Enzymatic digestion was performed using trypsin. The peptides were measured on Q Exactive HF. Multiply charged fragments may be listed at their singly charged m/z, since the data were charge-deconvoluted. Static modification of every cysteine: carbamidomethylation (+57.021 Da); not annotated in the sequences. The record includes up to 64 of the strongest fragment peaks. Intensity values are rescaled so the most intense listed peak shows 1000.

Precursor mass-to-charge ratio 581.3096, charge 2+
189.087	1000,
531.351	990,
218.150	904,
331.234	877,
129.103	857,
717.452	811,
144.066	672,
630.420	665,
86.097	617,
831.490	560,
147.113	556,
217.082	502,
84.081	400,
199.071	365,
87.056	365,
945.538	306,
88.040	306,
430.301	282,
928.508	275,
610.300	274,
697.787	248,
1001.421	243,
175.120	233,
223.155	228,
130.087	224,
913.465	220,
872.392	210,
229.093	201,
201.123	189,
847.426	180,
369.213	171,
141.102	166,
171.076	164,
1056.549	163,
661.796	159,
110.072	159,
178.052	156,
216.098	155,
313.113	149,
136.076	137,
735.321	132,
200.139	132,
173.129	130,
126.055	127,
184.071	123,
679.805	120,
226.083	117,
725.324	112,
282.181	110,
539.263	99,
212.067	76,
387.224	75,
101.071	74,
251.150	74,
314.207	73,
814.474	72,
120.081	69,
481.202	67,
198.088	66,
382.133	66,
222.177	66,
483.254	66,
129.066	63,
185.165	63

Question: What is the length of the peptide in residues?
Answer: A total of 11 residues.

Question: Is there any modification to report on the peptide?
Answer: No.

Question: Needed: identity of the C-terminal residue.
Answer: K (lysine).

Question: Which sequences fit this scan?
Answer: {"DTNNSVTVIAK": "almost certain, 99%"}

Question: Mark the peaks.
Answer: a2 at 189.087; y5 at 531.351; y2 at 218.150; y3 at 331.234; y1-18 at 129.103; y7 at 717.452; y6 at 630.420; imm. L/I at 86.097; y8 at 831.490; y1 at 147.113; b2 at 217.082; imm. K-17 at 84.081; b2-18 at 199.071; imm. N at 87.056; y9 at 945.538; a1 at 88.040; y4 at 430.301; y9-17 at 928.508; y1-17 at 130.087; internal NN at 229.093; y2-17 at 201.123; internal TN at 216.098; b3-18 at 313.113; y2-18 at 200.139; internal SVTV at 387.224; y3-17 at 314.207; y8-17 at 814.474; internal TN-18 at 198.088

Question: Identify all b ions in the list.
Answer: b2.